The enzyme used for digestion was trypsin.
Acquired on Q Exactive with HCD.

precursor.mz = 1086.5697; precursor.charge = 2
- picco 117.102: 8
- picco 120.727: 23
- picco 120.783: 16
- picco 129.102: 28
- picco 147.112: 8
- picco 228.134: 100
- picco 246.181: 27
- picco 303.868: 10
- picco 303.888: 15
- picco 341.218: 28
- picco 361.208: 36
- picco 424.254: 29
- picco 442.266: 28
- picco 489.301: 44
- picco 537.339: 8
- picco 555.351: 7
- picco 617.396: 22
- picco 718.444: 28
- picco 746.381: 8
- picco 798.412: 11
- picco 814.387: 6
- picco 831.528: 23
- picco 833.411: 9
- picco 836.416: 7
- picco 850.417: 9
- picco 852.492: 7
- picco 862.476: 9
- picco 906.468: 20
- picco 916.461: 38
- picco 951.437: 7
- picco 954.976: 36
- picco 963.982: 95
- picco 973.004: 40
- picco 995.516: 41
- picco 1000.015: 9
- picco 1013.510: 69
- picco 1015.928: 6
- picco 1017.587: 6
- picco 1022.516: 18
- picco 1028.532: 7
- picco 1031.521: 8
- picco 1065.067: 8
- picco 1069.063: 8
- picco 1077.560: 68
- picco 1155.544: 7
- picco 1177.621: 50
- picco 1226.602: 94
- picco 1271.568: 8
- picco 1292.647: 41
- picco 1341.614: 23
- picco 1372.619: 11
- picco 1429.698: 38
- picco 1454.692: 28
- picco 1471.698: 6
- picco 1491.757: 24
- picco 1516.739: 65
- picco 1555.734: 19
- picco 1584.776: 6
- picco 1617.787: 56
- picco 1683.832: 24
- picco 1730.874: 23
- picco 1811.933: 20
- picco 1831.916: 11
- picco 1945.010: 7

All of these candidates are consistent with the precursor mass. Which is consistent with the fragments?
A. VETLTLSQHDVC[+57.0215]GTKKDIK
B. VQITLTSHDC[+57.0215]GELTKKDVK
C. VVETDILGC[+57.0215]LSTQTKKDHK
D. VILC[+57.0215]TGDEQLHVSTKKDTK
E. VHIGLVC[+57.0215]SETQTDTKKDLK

Best fit: B

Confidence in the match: firm
Identified fragments: y(1) 147.112; y(2) 246.181; y(3) 361.208; y(4) 489.301; y(5) 617.396; y(6) 718.444; y(7) 831.528; y(9) 1017.587; y(10) 1177.621; y(11) 1292.647; y(12) 1429.698; y(13) 1516.739; y(14) 1617.787; y(15) 1730.874; y(16) 1831.916; y(16)++ 916.461; y(17) 1945.010; y(17)++ 973.004; b(2) 228.134; b(3) 341.218; b(4) 442.266; b(5) 555.351; b(9) 995.516; b(10) 1155.544; b(12) 1341.614; b(13) 1454.692; b(14) 1555.734; b(15) 1683.832; b(16) 1811.933; b(16)++ 906.468; b(17)++ 963.982; b(18)++ 1013.510; y(1)-H2O 129.102; b(4)-H2O 424.254; b(5)-H2O 537.339; b(8)-H2O 862.476; b(15)-H2O++ 833.411; b(17)-H2O++ 954.976; prec-H2O++ 1077.560